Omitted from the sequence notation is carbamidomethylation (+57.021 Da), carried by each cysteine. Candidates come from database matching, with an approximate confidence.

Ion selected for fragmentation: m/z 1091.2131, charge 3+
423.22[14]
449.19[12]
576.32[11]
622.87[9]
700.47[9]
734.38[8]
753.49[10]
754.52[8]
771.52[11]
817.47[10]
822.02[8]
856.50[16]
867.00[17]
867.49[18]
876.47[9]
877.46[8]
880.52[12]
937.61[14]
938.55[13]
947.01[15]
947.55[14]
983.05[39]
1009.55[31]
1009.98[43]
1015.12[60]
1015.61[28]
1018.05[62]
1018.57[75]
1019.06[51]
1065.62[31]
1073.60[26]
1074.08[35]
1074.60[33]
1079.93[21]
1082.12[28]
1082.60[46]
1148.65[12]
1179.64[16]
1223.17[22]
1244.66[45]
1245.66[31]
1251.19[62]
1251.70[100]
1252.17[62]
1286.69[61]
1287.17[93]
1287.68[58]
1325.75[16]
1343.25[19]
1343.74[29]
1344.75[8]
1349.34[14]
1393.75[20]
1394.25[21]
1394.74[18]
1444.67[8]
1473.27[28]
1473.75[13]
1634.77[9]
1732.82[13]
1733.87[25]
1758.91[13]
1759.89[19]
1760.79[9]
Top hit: VEVGTTLAGSEVTGTQVERIPAVTGNEPGSCR (confidence 90%)
PTMs: only the fixed ones | Calculated monoisotopic mass: 3270.6150 Da | Error: +0.7 ppm | Cleavages seen: 9 of 31 | Protein: Carboxysome shell protein (BAE27_10680, A0A1E7YL28) | Location: 192-223 | Species: Acidithiobacillus caldus | Measured neutral mass: 3270.617 Da
Marked peaks:
mz,ion
576.32,y5
876.47,y8
822.02,y15++
1251.19,y24++
1286.69,y25++
1343.25,y26++
1393.75,y27++
1444.67,y28++
700.47,b7
771.52,b8
1758.91,b18
753.49,b8-H2O
622.87,y12++ or b13++
1244.66,y12 or b13

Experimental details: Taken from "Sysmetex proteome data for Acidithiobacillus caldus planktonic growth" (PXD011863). Organism(s): Acidithiobacillus caldus. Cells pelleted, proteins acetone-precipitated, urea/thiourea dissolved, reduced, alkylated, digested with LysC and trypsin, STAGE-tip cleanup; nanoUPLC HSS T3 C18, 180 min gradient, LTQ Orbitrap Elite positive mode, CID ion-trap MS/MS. The sample: material: planktonic cells. The proteins underwent trypsin digestion. Which instrument? LTQ Orbitrap Elite. Fragment m/z values are accurate only to about 0.5.